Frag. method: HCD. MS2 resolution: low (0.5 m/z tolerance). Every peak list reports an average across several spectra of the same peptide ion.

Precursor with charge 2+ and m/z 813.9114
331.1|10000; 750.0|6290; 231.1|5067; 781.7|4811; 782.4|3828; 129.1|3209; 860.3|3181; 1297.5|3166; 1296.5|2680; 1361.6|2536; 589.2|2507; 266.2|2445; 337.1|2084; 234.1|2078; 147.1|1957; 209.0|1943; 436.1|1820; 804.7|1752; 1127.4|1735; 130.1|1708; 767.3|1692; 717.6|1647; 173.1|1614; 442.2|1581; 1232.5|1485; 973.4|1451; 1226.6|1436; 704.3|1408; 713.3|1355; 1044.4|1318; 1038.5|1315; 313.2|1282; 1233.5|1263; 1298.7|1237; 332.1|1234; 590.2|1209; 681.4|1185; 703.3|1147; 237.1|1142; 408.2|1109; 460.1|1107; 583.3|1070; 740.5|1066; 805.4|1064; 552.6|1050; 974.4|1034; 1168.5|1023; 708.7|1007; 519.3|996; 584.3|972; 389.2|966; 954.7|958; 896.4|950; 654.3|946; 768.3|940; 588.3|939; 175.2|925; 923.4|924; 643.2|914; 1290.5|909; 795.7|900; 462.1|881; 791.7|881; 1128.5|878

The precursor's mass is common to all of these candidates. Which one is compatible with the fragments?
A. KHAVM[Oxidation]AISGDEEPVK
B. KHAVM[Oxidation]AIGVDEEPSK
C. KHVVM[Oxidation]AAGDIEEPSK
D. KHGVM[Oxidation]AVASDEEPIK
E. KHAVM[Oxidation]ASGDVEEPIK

Answer B: KHAVM[Oxidation]AIGVDEEPSK.

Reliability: confident
Annotation:
| m/z | ion |
|---|---|
| 331.1 | y3 |
| 750.0 | y14++ |
| 129.1 | y1-H2O |
| 860.3 | y8 |
| 1296.5 | b12 |
| 1361.6 | y13 |
| 589.2 | y5 |
| 266.2 | b2 |
| 337.1 | b3 |
| 234.1 | y2 |
| 147.1 | y1 |
| 436.1 | b4 |
| 804.7 | prec-H2O++ |
| 767.3 | b7 |
| 442.2 | y4-H2O |
| 973.4 | y9 |
| 704.3 | y6 |
| 1044.4 | y10 |
| 1038.5 | b10 |
| 313.2 | y3-H2O |
| 590.2 | y5 M+1 |
| 681.4 | y13++ |
| 408.2 | a4 |
| 460.1 | y4 |
| 583.3 | b5 |
| 974.4 | y9 M+1 |
| 654.3 | b6 |
| 768.3 | b7 M+1 |
| 923.4 | b9 |
| 1290.5 | y12 |